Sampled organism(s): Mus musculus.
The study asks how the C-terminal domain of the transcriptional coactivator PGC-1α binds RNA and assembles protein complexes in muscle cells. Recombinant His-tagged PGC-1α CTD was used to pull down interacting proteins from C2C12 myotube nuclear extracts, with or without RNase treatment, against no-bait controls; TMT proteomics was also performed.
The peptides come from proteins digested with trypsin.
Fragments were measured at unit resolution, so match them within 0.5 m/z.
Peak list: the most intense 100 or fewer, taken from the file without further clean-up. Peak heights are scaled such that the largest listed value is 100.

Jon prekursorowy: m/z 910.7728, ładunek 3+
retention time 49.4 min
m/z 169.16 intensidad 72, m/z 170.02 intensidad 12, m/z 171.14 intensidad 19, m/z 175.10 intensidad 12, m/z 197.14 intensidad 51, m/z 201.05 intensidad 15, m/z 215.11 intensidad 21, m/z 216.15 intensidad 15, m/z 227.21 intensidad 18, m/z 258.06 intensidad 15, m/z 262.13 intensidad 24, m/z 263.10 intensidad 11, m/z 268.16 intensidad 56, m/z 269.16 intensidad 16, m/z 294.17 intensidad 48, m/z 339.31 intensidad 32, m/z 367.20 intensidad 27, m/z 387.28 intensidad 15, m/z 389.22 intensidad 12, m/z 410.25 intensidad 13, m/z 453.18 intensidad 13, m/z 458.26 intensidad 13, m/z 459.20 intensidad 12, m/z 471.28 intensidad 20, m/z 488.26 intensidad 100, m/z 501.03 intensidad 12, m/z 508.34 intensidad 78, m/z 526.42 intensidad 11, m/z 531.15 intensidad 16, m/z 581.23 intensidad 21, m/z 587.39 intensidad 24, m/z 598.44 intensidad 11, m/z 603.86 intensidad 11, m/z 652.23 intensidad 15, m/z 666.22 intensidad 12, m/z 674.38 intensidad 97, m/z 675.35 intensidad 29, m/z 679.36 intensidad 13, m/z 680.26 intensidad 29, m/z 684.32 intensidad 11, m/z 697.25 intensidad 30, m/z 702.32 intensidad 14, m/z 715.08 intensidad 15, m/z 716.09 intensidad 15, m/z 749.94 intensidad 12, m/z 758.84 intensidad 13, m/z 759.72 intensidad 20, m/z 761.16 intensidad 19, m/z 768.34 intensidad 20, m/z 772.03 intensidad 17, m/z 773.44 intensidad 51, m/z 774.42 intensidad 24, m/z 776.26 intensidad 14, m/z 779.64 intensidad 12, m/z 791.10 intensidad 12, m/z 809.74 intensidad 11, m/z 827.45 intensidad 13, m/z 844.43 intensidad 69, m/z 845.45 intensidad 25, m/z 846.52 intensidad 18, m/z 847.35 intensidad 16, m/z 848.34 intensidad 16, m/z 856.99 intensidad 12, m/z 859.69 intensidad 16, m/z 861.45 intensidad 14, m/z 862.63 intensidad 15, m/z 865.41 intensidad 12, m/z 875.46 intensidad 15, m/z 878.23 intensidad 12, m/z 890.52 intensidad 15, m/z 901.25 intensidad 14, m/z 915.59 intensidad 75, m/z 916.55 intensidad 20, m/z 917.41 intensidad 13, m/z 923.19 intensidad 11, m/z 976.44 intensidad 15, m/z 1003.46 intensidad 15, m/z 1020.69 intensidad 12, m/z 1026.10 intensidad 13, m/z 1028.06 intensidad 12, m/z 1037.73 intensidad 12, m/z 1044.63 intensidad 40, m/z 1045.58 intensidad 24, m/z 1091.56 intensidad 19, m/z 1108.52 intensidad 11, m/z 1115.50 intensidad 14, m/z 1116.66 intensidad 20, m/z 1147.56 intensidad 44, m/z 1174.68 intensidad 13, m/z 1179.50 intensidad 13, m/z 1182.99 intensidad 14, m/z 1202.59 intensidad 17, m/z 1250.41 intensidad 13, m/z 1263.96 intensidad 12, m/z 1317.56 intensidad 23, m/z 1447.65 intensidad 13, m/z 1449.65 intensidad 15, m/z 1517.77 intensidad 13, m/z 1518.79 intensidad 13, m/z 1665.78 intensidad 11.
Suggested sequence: VAPVAPC[Carbamidomethyl]ENKFAEDSAEAAVSVPESR (0.99)
PTMs: carbamidomethylation on C7 | Elemental formula: C116H184N32O42S | Precursor mass error: -0.0 ppm | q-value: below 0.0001 | Stretches of unproven order: V1-A2, A5-F11, A12-E13, P23-E24
Fragment annotation: {"171.14": "b2", "175.10": "y1", "262.13": "y2", "268.16": "b3", "294.17": "y5 2+", "367.20": "b4", "387.28": "y7 2+", "410.25": "a5", "458.26": "y9 2+", "471.28": "y4-NH3", "488.26": "y4", "587.39": "y5", "674.38": "y6", "675.35": "y6 13C", "773.44": "y7", "774.42": "y7 13C", "827.45": "y8-NH3", "844.43": "y8", "845.45": "y8 13C", "915.59": "y9", "916.55": "y9 13C", "1044.63": "y10", "1045.58": "y10 13C", "1115.50": "y11", "1202.59": "y12", "1317.56": "y13", "1517.77": "y15", "1518.79": "y15 13C"}